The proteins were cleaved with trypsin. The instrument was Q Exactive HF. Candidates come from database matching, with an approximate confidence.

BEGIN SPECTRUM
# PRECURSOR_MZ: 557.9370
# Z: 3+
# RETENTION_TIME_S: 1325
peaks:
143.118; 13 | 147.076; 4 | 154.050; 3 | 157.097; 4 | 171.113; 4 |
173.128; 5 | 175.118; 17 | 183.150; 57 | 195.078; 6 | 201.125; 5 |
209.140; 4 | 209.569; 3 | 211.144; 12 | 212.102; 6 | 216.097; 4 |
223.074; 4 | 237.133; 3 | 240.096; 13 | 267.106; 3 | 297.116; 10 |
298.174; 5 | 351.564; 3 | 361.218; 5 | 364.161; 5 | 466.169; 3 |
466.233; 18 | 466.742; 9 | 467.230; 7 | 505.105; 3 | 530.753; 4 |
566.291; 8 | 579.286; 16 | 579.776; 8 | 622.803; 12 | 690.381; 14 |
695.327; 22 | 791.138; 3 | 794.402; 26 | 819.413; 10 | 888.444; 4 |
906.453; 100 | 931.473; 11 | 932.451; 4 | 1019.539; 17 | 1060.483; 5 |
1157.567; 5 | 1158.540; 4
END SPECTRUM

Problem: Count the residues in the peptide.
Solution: It has 14 residues.

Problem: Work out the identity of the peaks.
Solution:
175.118 → y1 +R
467.230 → y3 +YE
566.291 → y4 +V
695.327 → y5 +E
794.402 → y6 +V
931.473 → y7 +H
466.233 → y7^2+
530.753 → y8^2+ +E
1157.567 → y9 +P
579.286 → y9^2+
622.803 → y10^2+ +S
240.096 → b2-H2O
297.116 → b3-H2O
298.174 → internal LSP
364.161 → internal PEH

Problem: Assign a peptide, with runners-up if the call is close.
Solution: EQGLSPEHVEVYER
Confidence: confident

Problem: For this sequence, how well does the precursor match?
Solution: Theoretical m/z 557.9373; mass error -0.5 ppm.

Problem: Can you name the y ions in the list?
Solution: y1, y3, y4, y5, y6, y7, y8, y9 and y10.

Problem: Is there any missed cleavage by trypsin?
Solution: Missed sites: 0.